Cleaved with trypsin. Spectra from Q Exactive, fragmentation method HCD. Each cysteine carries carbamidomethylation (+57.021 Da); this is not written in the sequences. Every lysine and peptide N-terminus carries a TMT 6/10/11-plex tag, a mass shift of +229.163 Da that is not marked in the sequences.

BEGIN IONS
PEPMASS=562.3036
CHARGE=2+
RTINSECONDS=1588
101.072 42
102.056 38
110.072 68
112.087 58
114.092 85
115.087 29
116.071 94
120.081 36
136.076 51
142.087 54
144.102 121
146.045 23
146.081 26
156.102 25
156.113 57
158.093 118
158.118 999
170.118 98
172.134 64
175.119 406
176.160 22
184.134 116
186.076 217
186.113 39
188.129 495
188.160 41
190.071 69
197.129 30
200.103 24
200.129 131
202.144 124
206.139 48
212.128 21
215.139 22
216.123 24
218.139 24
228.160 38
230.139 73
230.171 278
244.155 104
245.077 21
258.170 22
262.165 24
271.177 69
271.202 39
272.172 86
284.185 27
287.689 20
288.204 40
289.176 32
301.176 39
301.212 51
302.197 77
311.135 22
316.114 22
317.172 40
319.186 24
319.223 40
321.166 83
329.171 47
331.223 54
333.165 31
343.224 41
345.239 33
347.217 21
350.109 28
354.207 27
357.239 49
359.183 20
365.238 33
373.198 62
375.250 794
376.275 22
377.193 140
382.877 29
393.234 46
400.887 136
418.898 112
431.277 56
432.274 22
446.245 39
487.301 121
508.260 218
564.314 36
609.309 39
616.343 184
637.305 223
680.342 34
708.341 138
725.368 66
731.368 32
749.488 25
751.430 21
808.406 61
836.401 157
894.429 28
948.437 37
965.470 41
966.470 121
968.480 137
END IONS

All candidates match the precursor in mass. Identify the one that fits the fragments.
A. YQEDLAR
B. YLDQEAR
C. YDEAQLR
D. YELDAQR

C, namely YDEAQLR. Matches among the b and y ions: 3 for A, 3 for B, 11 for C and 3 for D.

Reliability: 98%
Labelled peaks: immonium Q at 101.072, immonium E at 102.056, immonium R-NH3 at 112.087, immonium Y at 136.076, y1-NH3 at 158.093, y1 at 175.119, tag ion at 230.171, y4^2 at 244.155, y2-NH3 at 271.177, y2 at 288.204, DEA internal at 316.114, a1 at 365.238, b1 at 393.234, y4 at 487.301, b2 at 508.260, a3 at 609.309, y5 at 616.343, b3 at 637.305, a4 at 680.342, b4 at 708.341, y6 at 731.368, a5 at 808.406, b5 at 836.401